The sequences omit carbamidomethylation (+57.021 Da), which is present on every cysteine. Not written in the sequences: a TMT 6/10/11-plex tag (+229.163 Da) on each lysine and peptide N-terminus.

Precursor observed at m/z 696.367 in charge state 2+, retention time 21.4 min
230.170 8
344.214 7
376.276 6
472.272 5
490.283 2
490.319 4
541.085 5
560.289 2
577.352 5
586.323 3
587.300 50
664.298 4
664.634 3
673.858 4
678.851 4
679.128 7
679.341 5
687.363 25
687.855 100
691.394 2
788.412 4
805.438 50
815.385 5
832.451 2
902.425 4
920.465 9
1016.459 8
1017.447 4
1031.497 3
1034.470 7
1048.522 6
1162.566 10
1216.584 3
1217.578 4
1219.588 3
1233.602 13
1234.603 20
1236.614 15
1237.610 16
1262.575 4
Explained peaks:
376.276	y1
490.319	y2
577.352	y3
691.394	y4
805.438	y5
920.465	y6
1048.522	y7
344.214	b1
472.272	b2
587.300	b3
815.385	b5
902.425	b6
1016.459	b7
788.412	y5-NH3
1031.497	y7-NH3
687.363	precursor-H2O++
687.855	precursor-NH3++
230.170	tag ion
Match: NQDNNSNK - 0.99
Modified residues: only the fixed ones
Formula: C50[13C]8H96N16[15N]2O21
Matched intensity: 68%
From protein: Rhoptry neck protein 2 (PF3D7_1452000, Q8IKV6)
Protein positions: 230-237
Species: Plasmodium falciparum

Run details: Source species: Plasmodium falciparum 3D7. Sample conditions: strain: 3D7 DiCre PP7-HA:loxP; material: schizonts (saponin-lysed parasite pellet); medium: RPMI 1640 with Albumax II in human erythrocytes; extract: SMOAC phosphopeptide enrichment, basic reversed-phase fractionation; tmt channels: vehicle (DMSO) vs rapamycin-induced PP7 disruption, 5 each; fraction: fraction 4. The digest was prepared with trypsin. Measured on Orbitrap Eclipse (CID).